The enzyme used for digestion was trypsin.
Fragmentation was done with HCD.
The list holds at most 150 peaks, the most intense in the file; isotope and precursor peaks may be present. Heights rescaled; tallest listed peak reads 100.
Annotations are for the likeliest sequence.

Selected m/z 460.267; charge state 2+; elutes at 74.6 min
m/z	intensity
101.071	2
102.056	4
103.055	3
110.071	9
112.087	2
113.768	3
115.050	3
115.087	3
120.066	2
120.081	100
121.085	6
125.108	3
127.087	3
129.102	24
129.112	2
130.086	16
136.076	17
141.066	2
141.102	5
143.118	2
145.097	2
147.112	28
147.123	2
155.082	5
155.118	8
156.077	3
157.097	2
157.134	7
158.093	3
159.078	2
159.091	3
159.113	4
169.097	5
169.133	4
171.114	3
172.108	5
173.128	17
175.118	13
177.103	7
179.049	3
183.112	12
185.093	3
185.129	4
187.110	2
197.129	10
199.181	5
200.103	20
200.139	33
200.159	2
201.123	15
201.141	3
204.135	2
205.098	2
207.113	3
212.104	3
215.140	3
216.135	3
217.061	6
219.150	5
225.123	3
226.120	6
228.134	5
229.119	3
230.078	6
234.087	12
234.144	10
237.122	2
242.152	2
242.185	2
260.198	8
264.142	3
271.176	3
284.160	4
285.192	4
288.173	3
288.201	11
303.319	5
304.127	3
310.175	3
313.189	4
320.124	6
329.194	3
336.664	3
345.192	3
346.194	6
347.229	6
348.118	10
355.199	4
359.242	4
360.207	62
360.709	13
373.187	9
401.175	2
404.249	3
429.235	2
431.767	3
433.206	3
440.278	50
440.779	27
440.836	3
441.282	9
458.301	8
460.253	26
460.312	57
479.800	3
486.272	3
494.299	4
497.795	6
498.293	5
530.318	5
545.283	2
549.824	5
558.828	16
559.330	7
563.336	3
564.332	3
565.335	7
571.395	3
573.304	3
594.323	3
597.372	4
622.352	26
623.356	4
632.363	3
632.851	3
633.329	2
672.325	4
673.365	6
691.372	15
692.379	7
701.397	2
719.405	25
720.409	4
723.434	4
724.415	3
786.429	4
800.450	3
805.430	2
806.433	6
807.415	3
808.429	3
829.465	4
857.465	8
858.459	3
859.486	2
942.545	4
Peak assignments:
y1 147.112
y2 234.144
y3 347.229
y4 494.299
y5 565.335
y6 622.352
y7 719.405
y7²⁺ 360.207
y8 806.433
b2 201.123
b4 355.199
b6 573.304
y1-H2O 129.102
y1-NH3 130.086
y2-H2O 216.135
y7-H2O 701.397
b2-H2O 183.112
a2 173.128
int. PGA 226.120
int. PGAF 373.187
int. PGAFL 486.272
immonium F 120.081
immonium F+i 121.085
y7²⁺+i 360.709
y6+i 623.356
y7+i 720.409
Best hit: LSPGAFLSK
How sure: confident, 99%
PTMs: none; Share of listed intensity explained: 37%; Bonds covered: 8 of 8; Order not shown by the fragments: none